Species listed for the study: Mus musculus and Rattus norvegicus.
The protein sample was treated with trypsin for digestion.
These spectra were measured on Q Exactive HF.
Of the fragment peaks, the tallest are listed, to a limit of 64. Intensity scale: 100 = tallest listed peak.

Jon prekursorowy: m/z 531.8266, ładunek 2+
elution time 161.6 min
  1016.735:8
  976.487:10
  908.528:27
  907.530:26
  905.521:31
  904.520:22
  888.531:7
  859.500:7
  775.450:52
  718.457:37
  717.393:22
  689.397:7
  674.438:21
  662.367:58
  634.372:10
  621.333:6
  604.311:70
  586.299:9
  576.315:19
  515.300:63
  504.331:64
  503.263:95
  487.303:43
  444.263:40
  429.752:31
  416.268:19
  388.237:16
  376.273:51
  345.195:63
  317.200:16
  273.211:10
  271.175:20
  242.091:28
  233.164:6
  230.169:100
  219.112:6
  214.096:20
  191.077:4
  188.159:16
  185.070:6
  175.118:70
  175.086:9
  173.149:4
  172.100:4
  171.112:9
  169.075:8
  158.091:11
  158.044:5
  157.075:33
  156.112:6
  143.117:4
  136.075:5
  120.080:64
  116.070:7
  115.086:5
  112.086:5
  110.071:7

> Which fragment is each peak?
112.086: R-NH3 immonium
120.080: F immonium
158.091: y1-NH3
175.118: y1
230.169: whole tag
271.175: y2-NH3
317.200: a1
345.195: b1
416.268: a2
444.263: b2
487.303: a3
515.300: b3
634.372: a4
662.367: b4
718.457: y6
775.450: b5
888.531: b6

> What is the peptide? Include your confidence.
(+229.16)-DVAFLLR
Confidence: almost certain
Competing matches: none